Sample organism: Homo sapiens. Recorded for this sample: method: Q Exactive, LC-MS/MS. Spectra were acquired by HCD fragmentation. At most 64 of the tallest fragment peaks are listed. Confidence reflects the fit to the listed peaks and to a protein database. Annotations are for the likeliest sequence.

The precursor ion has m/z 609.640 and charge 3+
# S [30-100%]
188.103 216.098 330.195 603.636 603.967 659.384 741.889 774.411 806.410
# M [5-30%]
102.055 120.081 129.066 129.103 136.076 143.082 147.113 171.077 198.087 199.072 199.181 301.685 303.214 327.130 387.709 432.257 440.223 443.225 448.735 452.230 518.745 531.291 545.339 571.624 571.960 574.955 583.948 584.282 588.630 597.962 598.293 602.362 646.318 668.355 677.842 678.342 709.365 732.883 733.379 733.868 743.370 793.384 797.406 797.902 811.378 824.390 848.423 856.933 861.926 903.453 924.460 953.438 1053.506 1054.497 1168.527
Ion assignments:
y1 +K	147.113
y2 +R	303.214
y3 +E	432.257
y4 +L	545.339
y5 +G	602.362
y5²⁺	301.685
y6 +G	659.384
y6²⁺	330.195
y7 +D	774.411
y7²⁺	387.709
y8 +E	903.453
y8²⁺	452.230
y11²⁺ +RYL	668.355
y12²⁺ +F	741.889
y13²⁺ +E	806.410
y14²⁺ +T	856.933
y14³⁺	571.624
b2 +NT	216.098
b6	811.378
b7 +L	924.460
b8 +E	1053.506
b9 +D	1168.527
y1-H2O	129.103
y8-H2O²⁺	443.225
y12-H2O²⁺	732.883
y12-NH3²⁺	733.379
y13-H2O²⁺	797.406
y13-NH3²⁺	797.902
y14-NH3²⁺	848.423
b2-H2O	198.087
b2-NH3	199.072
b3-H2O	327.130
b8-NH3²⁺	518.745
a2	188.103
parent-H2O³⁺	603.636
parent-NH3³⁺	603.967
immonium E	102.055
immonium F	120.081
immonium Y	136.076
y14³⁺+i	571.960
Proposed sequence: NTEFRYLEDGGLERK, probability 99%
Molecular formula: C79H123N23O27
Calculated mass: 1825.8959 Da
Explained intensity: 77%
Bond coverage: 13 of 14
Organism: Homo sapiens
Measured neutral mass: 1825.898 Da